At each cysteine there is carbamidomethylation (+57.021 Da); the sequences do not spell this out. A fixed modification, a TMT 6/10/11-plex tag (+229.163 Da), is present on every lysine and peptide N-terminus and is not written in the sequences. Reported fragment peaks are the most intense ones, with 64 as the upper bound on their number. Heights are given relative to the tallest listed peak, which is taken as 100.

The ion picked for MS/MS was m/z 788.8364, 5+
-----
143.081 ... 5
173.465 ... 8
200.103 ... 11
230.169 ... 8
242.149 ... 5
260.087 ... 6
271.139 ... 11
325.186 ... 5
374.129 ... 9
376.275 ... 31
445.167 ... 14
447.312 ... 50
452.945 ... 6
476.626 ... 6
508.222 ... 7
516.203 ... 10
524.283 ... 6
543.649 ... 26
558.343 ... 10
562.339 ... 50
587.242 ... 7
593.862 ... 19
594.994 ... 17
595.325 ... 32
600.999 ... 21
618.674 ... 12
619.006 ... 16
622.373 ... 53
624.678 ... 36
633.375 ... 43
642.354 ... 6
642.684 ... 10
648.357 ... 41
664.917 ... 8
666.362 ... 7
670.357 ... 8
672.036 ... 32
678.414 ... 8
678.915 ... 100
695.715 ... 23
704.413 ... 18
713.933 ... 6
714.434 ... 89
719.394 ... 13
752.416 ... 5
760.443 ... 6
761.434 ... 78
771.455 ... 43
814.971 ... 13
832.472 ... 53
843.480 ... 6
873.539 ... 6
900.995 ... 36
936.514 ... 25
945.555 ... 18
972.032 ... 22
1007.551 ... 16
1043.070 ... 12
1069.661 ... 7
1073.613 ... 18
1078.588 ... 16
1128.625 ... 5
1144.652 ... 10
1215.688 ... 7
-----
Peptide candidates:
#1 SKPAATTAGIANSGDAAAAAVATVAQAAGAIAGAADAK	very high
Precursor mass error: -4.5 ppm | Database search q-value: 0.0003 | Protein: Glycylpeptide N-tetradecanoyltransferase (CTHT_0018070, G0S2Q3) | Location: 60-97 | Species: Chaetomium thermophilum | Order taken from the database: S1-T7, V21-Q26, G29-A30
Peaks accounted for:
143.081  int AA
200.103  int AQ
230.169  intact tag
242.149  int AGI
260.087  int SGD
271.139  int AQA
374.129  int NSGD
376.275  y1
447.312  y2
558.343  b7(2+)
562.339  y3
593.862  b8(2+)
622.373  b9(2+)
633.375  y4
678.915  b10(2+)
704.413  y5
714.434  b11(2+)
761.434  y6
771.455  b12(2+)
814.971  b13(2+)
832.472  y7
843.480  b14(2+)
900.995  b15(2+)
936.514  b16(2+)
945.555  y8
972.032  b17(2+)
1007.551  b18(2+)
1043.070  b19(2+)
1073.613  y10
1078.588  b20(2+)
1144.652  y11
1215.688  y12

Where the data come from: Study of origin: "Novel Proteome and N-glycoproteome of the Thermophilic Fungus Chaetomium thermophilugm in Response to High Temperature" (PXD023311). The sample analysed here came from Thermochaetoides thermophila. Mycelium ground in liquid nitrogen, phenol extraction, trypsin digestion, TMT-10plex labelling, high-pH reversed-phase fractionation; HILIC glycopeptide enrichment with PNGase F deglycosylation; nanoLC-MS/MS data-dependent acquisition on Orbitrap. Recorded for this sample: strain: CGMCC 3.17990; material: mycelium; medium: CCM medium; time: 3 days growth; temperature: 30, 50 and 55 °C mixed in one TMT set; fraction: 6. Digestion was done with trypsin. These are HCD spectra acquired on Q Exactive Plus.